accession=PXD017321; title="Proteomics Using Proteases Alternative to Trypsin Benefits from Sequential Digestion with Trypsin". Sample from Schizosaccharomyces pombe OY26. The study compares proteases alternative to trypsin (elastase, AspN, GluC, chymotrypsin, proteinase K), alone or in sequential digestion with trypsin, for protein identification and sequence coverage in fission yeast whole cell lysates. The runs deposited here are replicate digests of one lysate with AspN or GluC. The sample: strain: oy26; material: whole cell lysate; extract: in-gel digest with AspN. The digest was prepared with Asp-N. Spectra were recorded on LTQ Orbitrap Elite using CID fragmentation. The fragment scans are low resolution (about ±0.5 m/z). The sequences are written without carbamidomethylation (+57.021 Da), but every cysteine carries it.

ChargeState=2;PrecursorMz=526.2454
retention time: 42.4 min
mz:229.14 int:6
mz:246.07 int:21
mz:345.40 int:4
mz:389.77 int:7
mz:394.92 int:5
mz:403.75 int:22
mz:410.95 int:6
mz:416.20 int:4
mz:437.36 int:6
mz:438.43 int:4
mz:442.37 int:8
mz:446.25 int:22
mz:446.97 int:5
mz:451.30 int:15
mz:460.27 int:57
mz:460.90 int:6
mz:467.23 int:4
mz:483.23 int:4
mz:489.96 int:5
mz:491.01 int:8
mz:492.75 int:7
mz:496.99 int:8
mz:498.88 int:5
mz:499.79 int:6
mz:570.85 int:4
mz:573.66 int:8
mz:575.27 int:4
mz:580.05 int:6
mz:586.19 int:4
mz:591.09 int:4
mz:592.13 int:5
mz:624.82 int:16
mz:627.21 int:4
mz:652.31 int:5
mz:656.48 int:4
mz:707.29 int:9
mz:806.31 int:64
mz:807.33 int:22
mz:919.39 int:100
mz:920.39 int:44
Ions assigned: 919.39 = b8; 806.31 = b7; 460.27 = b4; 920.39 = b8+i; 403.75 = b7^2; 807.33 = b7+i; 246.07 = y2; 451.30 = b8-18^2; 707.29 = b6; 229.14 = y2-17; 575.27 = y5-17
Peptide matches: {"DSTRSCVIN": 0.99}
Modifications: only the fixed ones | Precursor error: -0.2 ppm | Intensity explained: 66% | Backbone bonds with an ion: 4 of 8 | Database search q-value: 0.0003 | Organism: Schizosaccharomyces pombe | Residues whose order the peaks leave open: D1-R4, S5-C6